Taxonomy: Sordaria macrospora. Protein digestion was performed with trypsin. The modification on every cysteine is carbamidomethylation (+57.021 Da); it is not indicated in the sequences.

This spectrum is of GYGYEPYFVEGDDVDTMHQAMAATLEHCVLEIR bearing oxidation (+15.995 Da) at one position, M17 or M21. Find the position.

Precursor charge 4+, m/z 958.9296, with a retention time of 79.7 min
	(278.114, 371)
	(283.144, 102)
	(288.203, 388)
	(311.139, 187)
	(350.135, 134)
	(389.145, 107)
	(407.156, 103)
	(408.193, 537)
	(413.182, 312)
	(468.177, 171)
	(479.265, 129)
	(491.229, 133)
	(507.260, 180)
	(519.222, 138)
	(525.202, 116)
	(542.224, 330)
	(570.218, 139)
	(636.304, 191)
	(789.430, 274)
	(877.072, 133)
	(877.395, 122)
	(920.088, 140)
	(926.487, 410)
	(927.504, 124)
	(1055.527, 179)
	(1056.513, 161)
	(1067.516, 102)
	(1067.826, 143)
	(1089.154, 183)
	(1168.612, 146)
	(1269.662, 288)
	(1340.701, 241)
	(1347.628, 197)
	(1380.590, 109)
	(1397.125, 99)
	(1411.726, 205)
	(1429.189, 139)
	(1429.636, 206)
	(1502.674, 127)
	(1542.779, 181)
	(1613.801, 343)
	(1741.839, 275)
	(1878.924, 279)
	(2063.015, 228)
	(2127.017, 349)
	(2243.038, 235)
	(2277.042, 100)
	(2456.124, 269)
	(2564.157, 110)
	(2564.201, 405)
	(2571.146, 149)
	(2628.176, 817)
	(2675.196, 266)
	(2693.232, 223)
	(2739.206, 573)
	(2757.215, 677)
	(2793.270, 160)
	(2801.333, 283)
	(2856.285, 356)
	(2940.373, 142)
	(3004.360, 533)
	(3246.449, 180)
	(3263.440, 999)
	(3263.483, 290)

Evidence: y14 at 1613.801, y15 at 1741.839 and y16 at 1878.924. Fits M17. Does not fit M21. The modification resides on M17; written in full, GYGYEPYFVEGDDVDTM(ox)HQAMAATLEHCVLEIR.

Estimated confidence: 90%
Alternative assignments: GYGEYPYFVEGDDVDTM(ox)HQAMAATLEHCVLEIR (confidence 5%)
Labelled peaks (top candidate): 2628.176 (y23), 2757.215 (y24), 2739.206 (y24-H2O), 408.193 (PYF internal), 926.487 (y7), 288.203 (y2), 278.114 (b3), 2856.285 (y25), 2127.017 (y18), 1613.801 (y14), 542.224 (a5), 3263.483 (y28), 1269.662 (y10), 1878.924 (y16), 1741.839 (y15), 789.430 (y6), 2456.124 (y21), 1340.701 (y11), 2063.015 (y18-CH4SO), 2693.232 (y24-CH4SO), 1411.726 (y12), 636.304 (PYFVE internal), 311.139 (YF internal), 1542.779 (y13), 3246.449 (y28-NH3), 507.260 (PYFV internal), 1055.527 (y8), 2571.146 (y22), 1168.612 (y9), 570.218 (b5), 350.135 (GYE internal), 1380.590 (b25-H2O^2), 283.144 (YF-CO internal)